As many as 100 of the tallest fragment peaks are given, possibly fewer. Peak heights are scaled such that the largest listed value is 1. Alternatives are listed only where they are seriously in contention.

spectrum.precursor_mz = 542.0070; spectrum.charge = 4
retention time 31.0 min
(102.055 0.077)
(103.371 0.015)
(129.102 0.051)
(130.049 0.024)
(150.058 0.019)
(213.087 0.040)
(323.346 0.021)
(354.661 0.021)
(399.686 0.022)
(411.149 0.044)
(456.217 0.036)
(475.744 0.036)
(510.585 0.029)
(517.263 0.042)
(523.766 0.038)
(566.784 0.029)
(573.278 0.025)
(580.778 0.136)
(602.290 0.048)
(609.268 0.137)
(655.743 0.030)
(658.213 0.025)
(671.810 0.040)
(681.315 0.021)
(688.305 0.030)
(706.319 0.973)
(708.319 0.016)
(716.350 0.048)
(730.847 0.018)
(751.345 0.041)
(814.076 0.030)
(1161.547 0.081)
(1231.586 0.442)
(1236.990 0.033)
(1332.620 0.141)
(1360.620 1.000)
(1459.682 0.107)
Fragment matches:
102.055 → imm. E
150.058 → y1+
213.087 → internal PD
411.149 → b4+
456.217 → internal PSRD
580.778 → b11++
609.268 → y5+
671.810 → b13-H2O++
688.305 → y6-H2O+
706.319 → y6+
1231.586 → b12+
1332.620 → a13+
1360.620 → b13+
1459.682 → b14+
Sequences that fit: {"[Gln->pyro-Glu]-QSPDAKHRDAAAEVPSRDTM": "90%"}
Modified residues: cyclisation to pyroglutamate on the N-terminus | Formula: C88H141N29O33S | Calculated monoisotopic mass: 2163.9967 Da | Precursor mass error: +1.0 ppm | Explained intensity: 81% | Observed mass: 2163.999 Da

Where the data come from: Organisms in this study: Homo sapiens and Mus musculus. Protease treatment was omitted before the peptides were measured. Tandem mass spectra were obtained on Q Exactive.